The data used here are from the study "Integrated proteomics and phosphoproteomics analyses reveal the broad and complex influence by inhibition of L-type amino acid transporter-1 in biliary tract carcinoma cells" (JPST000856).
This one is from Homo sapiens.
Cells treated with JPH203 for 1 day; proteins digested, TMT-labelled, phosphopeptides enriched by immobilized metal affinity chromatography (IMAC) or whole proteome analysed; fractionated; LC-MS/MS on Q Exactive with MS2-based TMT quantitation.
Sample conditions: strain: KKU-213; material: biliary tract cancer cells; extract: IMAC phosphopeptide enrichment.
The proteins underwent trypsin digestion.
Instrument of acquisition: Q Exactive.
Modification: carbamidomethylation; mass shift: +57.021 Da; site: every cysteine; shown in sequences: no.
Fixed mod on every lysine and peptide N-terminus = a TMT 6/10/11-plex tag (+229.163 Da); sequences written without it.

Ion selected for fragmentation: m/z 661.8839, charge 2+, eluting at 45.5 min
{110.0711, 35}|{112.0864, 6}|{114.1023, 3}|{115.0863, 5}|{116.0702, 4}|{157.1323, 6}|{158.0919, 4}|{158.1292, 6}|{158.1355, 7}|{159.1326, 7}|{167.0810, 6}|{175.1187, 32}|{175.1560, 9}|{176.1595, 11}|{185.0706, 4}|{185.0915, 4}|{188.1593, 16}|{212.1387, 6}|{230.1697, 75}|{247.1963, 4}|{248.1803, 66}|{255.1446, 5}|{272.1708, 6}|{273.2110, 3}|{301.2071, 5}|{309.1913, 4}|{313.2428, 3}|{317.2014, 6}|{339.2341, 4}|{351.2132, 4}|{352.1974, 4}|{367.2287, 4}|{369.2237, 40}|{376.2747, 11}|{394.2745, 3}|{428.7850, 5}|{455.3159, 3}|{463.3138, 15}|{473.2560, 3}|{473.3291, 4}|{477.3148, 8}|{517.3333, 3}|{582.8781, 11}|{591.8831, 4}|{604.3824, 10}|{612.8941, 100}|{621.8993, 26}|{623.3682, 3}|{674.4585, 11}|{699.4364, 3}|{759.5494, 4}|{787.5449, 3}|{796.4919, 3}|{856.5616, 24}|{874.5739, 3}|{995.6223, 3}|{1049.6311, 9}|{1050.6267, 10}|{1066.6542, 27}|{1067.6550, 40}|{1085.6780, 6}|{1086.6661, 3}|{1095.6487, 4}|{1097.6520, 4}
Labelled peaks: Imm-R-NH3 112.0864, y1-NH3+ 158.0919, y1+ 175.1187, intact tag 230.1697, y2-NH3+ 255.1446, y2+ 272.1708, b1+ 317.2014, y3-H2O+ 351.2132, y3-NH3+ 352.1974, y3+ 369.2237, b4-H3PO4++ 428.7850, b5-H3PO4++ 477.3148, parent-H3PO4++ 612.8941, b2+ 674.4585, a3+ 759.5494, b3+ 787.5449, b4-H3PO4+ 856.5616
Rank 1: SKLS(+79.97)PPR
ID confidence: almost certain
Precursor mass error: +0.6 ppm; Intensity explained: 44%; Bond coverage: 6 of 6; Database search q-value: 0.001; Measured neutral mass: 1321.753 Da; Order not fixed by the main ion series: none